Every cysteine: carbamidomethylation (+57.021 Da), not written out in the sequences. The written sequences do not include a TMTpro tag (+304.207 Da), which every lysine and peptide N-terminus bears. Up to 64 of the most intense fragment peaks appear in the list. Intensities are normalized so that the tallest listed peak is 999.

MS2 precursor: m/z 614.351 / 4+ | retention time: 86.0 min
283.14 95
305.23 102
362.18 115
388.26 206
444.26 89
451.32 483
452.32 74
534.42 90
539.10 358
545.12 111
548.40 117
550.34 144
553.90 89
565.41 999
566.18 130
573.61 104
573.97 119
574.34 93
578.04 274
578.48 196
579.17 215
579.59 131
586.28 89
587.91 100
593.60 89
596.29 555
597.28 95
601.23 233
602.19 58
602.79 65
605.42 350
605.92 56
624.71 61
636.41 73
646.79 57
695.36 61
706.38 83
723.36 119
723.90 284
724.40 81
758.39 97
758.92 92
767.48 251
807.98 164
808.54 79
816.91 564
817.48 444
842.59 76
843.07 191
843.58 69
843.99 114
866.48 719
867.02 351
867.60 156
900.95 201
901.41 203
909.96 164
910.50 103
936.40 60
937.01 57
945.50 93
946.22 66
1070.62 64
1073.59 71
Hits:
1) TLITTAFEHGASVVSANK (90%)
Mods: only the fixed ones
Theoretical neutral mass: 2453.3775 Da
Cleavages seen: 7 of 17
Protein match: Homoserine dehydrogenase (KY5_5472, A0A291QFA9)
Protein positions: 89-106
Neutral mass: 2453.375 Da
Matched peaks: 451.32 y1 | 452.32 y1+i | 548.40 y2-NH3 | 565.41 y2 | 636.41 y3 | 706.38 y4-NH3 | 723.36 y4 | 723.90 b11^2 | 767.48 b12^2 | 807.98 b13-H2O^2 | 816.91 b13^2 | 866.48 b14^2 | 909.96 b15^2 | 945.50 b16^2

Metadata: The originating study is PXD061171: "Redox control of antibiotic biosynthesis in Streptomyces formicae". Sample organism: Streptomyces formicae. The protease used was trypsin. The measurements used Orbitrap Eclipse as the mass spectrometer and CID for fragmentation. Fragment masses are of low resolution, good to about 0.5 m/z.